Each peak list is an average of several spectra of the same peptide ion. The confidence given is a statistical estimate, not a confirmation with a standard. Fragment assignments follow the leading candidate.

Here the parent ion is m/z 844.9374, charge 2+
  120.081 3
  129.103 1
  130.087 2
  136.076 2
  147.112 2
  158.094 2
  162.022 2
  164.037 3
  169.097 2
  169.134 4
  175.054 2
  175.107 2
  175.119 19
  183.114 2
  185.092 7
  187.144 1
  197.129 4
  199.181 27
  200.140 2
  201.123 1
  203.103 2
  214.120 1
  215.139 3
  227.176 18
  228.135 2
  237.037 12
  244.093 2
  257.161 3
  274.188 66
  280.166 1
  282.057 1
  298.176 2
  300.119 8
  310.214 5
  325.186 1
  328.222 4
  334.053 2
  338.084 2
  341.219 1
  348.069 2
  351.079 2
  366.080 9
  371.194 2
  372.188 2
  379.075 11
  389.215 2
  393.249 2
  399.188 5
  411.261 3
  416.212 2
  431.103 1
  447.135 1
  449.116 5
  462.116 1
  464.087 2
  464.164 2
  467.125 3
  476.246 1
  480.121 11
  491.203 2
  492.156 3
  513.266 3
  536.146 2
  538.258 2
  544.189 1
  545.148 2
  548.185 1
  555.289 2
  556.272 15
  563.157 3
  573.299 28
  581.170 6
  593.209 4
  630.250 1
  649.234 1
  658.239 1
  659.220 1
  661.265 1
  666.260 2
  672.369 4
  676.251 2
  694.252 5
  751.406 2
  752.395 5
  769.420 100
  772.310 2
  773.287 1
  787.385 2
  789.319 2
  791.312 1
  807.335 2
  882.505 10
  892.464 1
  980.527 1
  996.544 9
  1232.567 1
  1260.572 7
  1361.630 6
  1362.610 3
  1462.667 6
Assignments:
158.094  y1-NH3
169.134  PV-CO internal
175.107  TT-CO internal
175.119  y1
185.092  PS internal
187.144  LT-CO internal
197.129  PV internal
200.140  NI-CO internal
203.103  TT internal
215.139  LT internal
228.135  NI internal
257.161  y2-NH3
274.188  y2
300.119  PSD internal
310.214  IPV internal
325.186  NIP internal
372.188  y3-NH3
389.215  y3
399.188  VPSD internal
476.246  y4
555.289  y5-H2O
556.272  y5-NH3
573.299  y5
672.369  y6
751.406  y7-H2O
752.395  y7-NH3
769.420  y7
882.505  y8
996.544  y9
ID: [+104.0262]-LLTTC[+57.0215]NIPVPSDVR (0.99)
PTMs: benzoylation on the N-terminus and carbamidomethylation on C5 | Elemental formula: C75H121N19O23S | Monoisotopic mass: 1687.8603 Da | Share of listed intensity explained: 57% | Cleavages seen: 9 of 13 | Residues whose order the peaks leave open: L1-C5

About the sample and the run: Sample: Escherichia coli. Fragmentation: HCD.